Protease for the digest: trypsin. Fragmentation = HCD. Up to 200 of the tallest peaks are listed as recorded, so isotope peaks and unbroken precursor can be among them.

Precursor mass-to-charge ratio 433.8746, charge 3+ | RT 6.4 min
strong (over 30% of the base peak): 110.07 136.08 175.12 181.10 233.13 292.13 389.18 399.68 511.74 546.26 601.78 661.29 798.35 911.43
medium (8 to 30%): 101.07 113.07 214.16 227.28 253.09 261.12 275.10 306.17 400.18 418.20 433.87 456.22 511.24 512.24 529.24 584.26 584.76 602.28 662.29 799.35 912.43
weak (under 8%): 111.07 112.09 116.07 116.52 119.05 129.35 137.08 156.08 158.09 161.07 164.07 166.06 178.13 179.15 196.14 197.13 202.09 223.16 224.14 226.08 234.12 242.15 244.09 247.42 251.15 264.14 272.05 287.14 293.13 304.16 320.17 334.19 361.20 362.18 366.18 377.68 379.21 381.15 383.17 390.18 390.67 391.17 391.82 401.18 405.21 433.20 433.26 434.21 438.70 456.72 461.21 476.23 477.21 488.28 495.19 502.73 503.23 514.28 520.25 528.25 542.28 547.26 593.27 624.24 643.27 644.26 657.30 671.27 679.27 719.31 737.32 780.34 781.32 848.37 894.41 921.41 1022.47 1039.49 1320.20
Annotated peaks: 101.07 is immonium Q, 110.07 is immonium H, 111.07 is immonium H isotope, 112.09 is immonium R-NH3, 136.08 is immonium Y, 137.08 is immonium Y isotope, 158.09 is y1-NH3, 175.12 is y1, 214.16 is QL-CO internal, 223.16 is LH-CO internal, 233.13 is a2, 242.15 is QL internal, 244.09 is DQ internal, 251.15 is LH internal, 253.09 is HD internal, 261.12 is b2, 264.14 is YQ-CO internal, 287.14 is y2-NH3, 292.13 is YQ internal, 293.13 is YQ internal isotope, 304.16 is y2, 320.17 is b5++, 366.18 is LHD internal, 377.68 is b6++, 379.21 is QLH internal, 381.15 is HDQ internal, 389.18 is b3, 390.18 is b3 isotope, 390.67 is y6-H2O++, 391.17 is y6-NH3++, 399.68 is y6++, 400.18 is y6++ isotope, 401.18 is y3-NH3, 405.21 is YQL internal, 418.20 is y3, 433.87 is p+++, 434.21 is p+++ isotope, 456.22 is y7++, 456.72 is y7++ isotope, 511.24 is y8-H2O++, 511.74 is y8-NH3++, 512.24 is y8-NH3++ isotope, 520.25 is y8++, 528.25 is y4-H2O, 529.24 is y4-NH3, 542.28 is YQLH internal, 546.26 is y4, 547.26 is y4 isotope, 593.27 is y9-NH3++, 601.78 is y9++, 602.28 is y9++ isotope, 643.27 is y5-H2O, 644.26 is y5-NH3, 661.29 is y5, 662.29 is y5 isotope, 737.32 is b6-NH3, 780.34 is y6-H2O, 781.32 is y6-NH3, 798.35 is y6, 799.35 is y6 isotope, 894.41 is y7-NH3, 911.43 is y7, 912.43 is y7 isotope, 1022.47 is y8-NH3, 1039.49 is y8
Leading candidate: PYQLHDQNER - very strong, 99%
Mass error: +1.2 ppm | Intensity explained: 82% | Cleavages seen: 9 of 9 | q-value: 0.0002 | Stretches of unproven order: none